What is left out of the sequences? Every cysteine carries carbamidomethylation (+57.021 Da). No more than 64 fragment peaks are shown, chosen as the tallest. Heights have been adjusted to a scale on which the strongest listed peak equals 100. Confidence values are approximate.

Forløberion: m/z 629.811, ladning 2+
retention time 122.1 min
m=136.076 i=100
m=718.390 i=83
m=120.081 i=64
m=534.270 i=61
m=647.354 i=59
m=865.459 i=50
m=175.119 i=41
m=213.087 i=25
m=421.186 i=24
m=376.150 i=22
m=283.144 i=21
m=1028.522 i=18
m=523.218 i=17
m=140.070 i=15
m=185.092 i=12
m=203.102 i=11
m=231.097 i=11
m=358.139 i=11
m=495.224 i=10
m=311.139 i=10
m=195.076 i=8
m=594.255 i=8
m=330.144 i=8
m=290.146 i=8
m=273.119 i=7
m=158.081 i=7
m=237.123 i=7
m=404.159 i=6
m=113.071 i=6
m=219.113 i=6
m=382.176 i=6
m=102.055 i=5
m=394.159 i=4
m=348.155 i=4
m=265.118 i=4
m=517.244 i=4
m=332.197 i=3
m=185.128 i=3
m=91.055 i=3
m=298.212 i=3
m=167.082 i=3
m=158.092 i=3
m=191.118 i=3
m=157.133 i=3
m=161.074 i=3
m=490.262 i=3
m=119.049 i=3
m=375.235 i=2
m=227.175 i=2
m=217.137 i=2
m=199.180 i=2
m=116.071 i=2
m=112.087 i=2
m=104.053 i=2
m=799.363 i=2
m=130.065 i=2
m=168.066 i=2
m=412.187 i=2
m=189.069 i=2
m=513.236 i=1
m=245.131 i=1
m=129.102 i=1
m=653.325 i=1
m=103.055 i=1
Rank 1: ETYFAILMDR
Confidence: confident
Other contenders: none close
PTMs: none
Chemical formula: C57H87N13O17S
Share of listed intensity explained: 86%
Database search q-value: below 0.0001
Order not fixed by the main ion series: E1-T2
Assigned peaks: y_1 = 175.12, y_2 = 290.15, y_3 = 421.19, y_4 = 534.27, y_5 = 647.35, y_6 = 718.39, y_7 = 865.46, y_8 = 1028.52, b_2 = 231.10, b_3 = 394.16, y_1-NH3 = 158.09, y_2-NH3 = 273.12, y_3-NH3 = 404.16, y_4-NH3 = 517.24, b_2-H2O = 213.09, b_3-H2O = 376.15, b_4-H2O = 523.22, b_5-H2O = 594.26, a_1 = 102.06, a_2 = 203.10, internal AI-CO = 157.13, internal AI = 185.13, internal FA-CO = 191.12, internal IL-CO = 199.18, internal LM-CO = 217.14, internal FA = 219.11, internal IL = 227.18, internal TY-CO = 237.12, internal LM = 245.13, internal TY = 265.12, internal YF-CO = 283.14, internal AIL = 298.21, internal YF = 311.14, internal FAI = 332.20, internal YFA = 382.18, internal TYF = 412.19, imm. M = 104.05, imm. R-NH3 = 112.09, imm. F = 120.08, imm. Y = 136.08

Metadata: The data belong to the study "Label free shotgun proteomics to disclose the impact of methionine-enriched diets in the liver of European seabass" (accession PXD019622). Biological source: Dicentrarchus labrax. The peptides result from digestion with trypsin. MS used: Q Exactive.